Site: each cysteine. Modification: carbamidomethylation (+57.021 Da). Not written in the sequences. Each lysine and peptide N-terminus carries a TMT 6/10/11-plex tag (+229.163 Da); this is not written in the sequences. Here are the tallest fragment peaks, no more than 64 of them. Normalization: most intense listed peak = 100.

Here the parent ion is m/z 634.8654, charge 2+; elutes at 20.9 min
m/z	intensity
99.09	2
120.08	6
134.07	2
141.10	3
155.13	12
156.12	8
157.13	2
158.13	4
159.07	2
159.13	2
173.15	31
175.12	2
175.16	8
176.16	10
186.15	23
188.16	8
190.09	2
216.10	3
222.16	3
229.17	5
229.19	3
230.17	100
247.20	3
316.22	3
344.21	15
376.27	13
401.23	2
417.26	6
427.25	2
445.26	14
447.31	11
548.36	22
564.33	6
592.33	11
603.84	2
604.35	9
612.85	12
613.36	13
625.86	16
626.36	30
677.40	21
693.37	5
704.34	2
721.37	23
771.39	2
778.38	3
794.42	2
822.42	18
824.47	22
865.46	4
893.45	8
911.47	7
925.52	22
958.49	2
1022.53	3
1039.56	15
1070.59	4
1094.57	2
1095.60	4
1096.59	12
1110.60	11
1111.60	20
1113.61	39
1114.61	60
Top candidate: NTFETAK
ID confidence: confident
Molecular formula: C51[13C]8H95N11[15N]2O17 | Calculated mass: 1267.7178 Da | Explained intensity: 51% | Residues whose order the peaks leave open: none
Assignments: tag ion 230.17 | parent-NH3(2+) 626.36 | b4 721.37 | y5 824.47 | y6 925.52 | y3 548.36 | y4 677.40 | b5 822.42 | parent-H2O(2+) 625.86 | b1 344.21 | b2 445.26 | y1 376.27 | b3 592.33 | y2 447.31 | b6 893.45 | Imm-F 120.08 | a2 417.26 | a3 564.33 | a4 693.37 | a6 865.46 | a1 316.22 | b2-H2O 427.25 | a5 794.42 | b4-NH3 704.34

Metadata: The sample was digested using trypsin.